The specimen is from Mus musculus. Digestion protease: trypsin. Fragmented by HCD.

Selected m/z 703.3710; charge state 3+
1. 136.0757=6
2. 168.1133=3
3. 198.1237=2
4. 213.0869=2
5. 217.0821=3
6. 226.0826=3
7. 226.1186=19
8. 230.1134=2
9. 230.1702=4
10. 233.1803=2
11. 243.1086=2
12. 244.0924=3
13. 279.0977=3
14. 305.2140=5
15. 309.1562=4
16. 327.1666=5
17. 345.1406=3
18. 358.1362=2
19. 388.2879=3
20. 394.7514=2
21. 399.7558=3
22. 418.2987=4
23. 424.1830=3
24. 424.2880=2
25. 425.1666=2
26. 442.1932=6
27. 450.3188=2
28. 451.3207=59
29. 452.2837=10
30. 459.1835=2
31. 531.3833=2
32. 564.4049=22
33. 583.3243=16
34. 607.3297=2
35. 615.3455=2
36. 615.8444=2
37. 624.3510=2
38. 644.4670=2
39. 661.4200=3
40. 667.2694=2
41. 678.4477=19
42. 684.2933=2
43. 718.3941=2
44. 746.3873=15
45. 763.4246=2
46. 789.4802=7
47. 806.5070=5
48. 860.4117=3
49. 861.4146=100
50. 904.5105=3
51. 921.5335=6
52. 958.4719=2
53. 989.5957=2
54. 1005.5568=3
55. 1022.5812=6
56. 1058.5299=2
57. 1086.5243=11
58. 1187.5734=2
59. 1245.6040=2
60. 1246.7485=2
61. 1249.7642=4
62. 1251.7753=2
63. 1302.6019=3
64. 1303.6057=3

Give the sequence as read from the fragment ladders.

The precursor, m/z 703.3710 with charge state 3+, has neutral mass 2107.091 Da.

For the y series, read from the C-terminus and start from water plus a proton (19.018):
y1 451.3207: +432.3029 = K(+304.21)
y2 564.4049: +113.0842 = L/I
y3 678.4477: +114.0428 = N
y4 806.5070: +128.0593 = Q
y5 921.5335: +115.0265 = D
y6 1022.5812: +101.0477 = T
Step from the last y ion to MH+: 1085.52 = an open gap

Start at 1.007 (a proton) and follow the b series from the N-terminus:
b1 452.2837: +451.2764 = F with the terminal +304.21
b2 583.3243: +131.0406 = M
b3 746.3873: +163.0630 = Y
b4 861.4146: +115.0273 = D
b5 958.4719: +97.0573 = P
b6 1086.5243: +128.0524 = Q
b7 1187.5734: +101.0491 = T
b8 1302.6019: +115.0285 = D

Match: (+304.21)-FMYDPQTDQNIK(+304.21), calculated mass 2107.091 Da. Note that the steps do not separate L from I.

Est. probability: 0.99
Fragment ions:
y1: 451.3207
y2: 564.4049
y3: 678.4477
y4: 806.5070
y5: 921.5335
y6: 1022.5812
y8++: 624.3510
b1: 452.2837
b2: 583.3243
b3: 746.3873
b4: 861.4146
b5: 958.4719
b6: 1086.5243
b7: 1187.5734
b8: 1302.6019
y3-NH3: 661.4200
y4-NH3: 789.4802
y5-NH3: 904.5105
y6-NH3: 1005.5568
y8-H2O++: 615.3455
a1: 424.2880
a3: 718.3941
a6: 1058.5299
int. PQ-CO: 198.1237
int. DP: 213.0869
int. TD: 217.0821
int. PQ: 226.1186
int. QT: 230.1134
int. QN: 243.1086
int. DQ: 244.0924
int. YD: 279.0977
int. PQT-H2O: 309.1562
int. PQT: 327.1666
int. QTD: 345.1406
int. DQN: 358.1362
int. DPQT: 442.1932
int. TDQN: 459.1835
int. PQTDQN: 684.2933
Y immonium: 136.0757
whole tag: 305.2140
y8-H2O++ 13C: 615.8444
b8 13C: 1303.6057